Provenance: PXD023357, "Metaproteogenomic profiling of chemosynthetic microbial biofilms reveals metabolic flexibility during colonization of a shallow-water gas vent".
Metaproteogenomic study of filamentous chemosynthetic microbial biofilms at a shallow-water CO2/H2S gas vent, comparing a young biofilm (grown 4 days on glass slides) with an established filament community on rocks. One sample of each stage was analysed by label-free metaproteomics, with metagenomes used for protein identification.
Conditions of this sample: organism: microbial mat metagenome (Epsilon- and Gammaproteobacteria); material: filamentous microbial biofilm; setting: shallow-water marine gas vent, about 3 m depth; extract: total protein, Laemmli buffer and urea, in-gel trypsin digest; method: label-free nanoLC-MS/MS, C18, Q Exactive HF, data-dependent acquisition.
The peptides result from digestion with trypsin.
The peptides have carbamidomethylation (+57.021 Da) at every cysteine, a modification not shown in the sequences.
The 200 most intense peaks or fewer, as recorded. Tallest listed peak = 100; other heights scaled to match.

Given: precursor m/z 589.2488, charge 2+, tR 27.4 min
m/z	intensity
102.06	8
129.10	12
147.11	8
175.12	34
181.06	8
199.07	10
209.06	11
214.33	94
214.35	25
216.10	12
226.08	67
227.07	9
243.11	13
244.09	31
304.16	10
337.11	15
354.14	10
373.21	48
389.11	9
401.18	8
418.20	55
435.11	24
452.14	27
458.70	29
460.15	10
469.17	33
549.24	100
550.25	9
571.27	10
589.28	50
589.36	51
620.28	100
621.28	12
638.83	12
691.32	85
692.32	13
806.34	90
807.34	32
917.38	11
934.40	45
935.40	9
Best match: ENQDAAMNER (0.99)
PTMs: none; Formula: C44H72N16O20S; Error: +0.1 ppm; Observed mass: 1176.483 Da; Residues the ladder does not order: E1-N2
Fragment annotation: 175.12 -> y1, 304.16 -> y2, 418.20 -> y3, 549.24 -> y4, 620.28 -> y5, 691.32 -> y6, 806.34 -> y7, 934.40 -> y8, 244.09 -> b2, 401.18 -> y3-NH3, 917.38 -> y8-NH3, 458.70 -> y8-H2O(2+), 226.08 -> b2-H2O, 227.07 -> b2-NH3, 354.14 -> b3-H2O, 469.17 -> b4-H2O, 102.06 -> a1, 216.10 -> a2, 243.11 -> internal NQ, 550.25 -> y4 13C, 621.28 -> y5 13C, 692.32 -> y6 13C, 807.34 -> y7 13C, 935.40 -> y8 13C